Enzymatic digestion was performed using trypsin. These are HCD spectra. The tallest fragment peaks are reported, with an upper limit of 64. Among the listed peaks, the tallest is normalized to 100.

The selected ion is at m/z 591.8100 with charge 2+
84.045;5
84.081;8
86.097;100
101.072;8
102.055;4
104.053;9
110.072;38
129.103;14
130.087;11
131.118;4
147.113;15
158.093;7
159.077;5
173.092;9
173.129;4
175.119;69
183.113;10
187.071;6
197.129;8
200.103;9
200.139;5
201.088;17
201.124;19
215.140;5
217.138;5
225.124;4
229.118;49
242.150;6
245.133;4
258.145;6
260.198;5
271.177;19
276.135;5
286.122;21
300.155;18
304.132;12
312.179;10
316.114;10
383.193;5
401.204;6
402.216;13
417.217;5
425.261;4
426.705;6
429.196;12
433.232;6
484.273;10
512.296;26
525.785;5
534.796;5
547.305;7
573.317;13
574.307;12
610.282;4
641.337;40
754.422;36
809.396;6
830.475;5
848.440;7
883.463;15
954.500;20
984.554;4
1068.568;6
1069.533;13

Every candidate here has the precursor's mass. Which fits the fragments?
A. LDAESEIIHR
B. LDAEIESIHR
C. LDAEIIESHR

B, which is LDAEIESIHR. Per candidate, the matched b and y ions number 10 for A, 12 for B and 10 for C.

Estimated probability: 0.99
Marked peaks: 84.045 -> imm E-H2O; 86.097 -> imm L/I; 102.055 -> imm E; 110.072 -> imm H; 158.093 -> y1-NH3; 159.077 -> int DA-CO; 173.092 -> int AE-CO; 175.119 -> y1; 187.071 -> int DA; 201.088 -> int AE; 201.124 -> a2; 229.118 -> b2; 300.155 -> b3; 312.179 -> y2; 316.114 -> int DAE; 401.204 -> a4; 425.261 -> y3; 429.196 -> b4; 433.232 -> y7-H2O++; 512.296 -> y4; 641.337 -> y5; 754.422 -> y6; 883.463 -> y7; 954.500 -> y8; 1069.533 -> y9